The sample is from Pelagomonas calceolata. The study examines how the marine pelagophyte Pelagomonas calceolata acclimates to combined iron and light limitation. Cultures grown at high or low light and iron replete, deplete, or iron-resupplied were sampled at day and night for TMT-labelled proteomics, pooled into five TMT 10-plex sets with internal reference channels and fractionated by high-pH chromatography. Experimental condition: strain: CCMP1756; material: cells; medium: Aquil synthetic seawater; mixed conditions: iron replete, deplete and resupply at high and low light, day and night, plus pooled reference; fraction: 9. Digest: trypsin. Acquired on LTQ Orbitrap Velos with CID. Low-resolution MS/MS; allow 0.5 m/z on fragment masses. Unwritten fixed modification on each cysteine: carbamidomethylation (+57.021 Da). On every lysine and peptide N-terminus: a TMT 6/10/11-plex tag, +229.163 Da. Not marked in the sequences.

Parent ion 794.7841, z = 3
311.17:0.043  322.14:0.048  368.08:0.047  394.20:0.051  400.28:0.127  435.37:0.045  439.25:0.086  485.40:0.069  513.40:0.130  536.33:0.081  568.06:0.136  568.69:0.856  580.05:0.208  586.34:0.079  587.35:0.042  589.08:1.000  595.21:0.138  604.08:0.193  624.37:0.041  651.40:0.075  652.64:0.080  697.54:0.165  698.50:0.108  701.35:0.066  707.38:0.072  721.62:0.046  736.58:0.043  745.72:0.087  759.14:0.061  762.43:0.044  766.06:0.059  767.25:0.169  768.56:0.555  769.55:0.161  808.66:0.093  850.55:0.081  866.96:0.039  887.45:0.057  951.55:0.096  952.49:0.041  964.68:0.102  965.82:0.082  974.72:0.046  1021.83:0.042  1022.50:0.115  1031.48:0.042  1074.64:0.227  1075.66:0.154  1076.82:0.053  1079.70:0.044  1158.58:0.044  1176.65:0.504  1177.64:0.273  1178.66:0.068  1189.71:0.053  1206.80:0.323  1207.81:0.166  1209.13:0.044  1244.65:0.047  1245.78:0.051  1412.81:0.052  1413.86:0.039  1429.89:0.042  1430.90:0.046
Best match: LLGALAPVNGAPQTAQDTIFR
Probability correct: 99%
PTMs: only the fixed ones
Formula: C104[13C]4H177N28[15N]O31
Share of listed intensity explained: 67%
Bonds covered: 13 of 20
Protein match: TOG domain-containing protein (PECAL_6P17710, A0A8J2X566)
Species: Pelagomonas calceolata
Order not fixed by the main ion series: L1-G3, A4-L5, P7-V8, N9-G10, A15-Q16, F20-R21
Labelled peaks: {"322.14": "y2", "435.37": "y3", "485.40": "a3", "513.40": "b3", "536.33": "y4", "568.69": "b10^2+", "580.05": "y10-H2O^2+", "589.08": "y10^2+", "604.08": "b11^2+", "624.37": "y11^2+", "651.40": "y5", "697.54": "b5", "762.43": "y6-NH3", "767.25": "b14^2+", "768.56": "b6", "769.55": "b6 isotope", "850.55": "y7", "951.55": "y8", "952.49": "y8 isotope", "964.68": "b8", "974.72": "b18^2+", "1079.70": "y9", "1176.65": "y10", "1177.64": "y10 isotope", "1206.80": "b11", "1207.81": "b11 isotope"}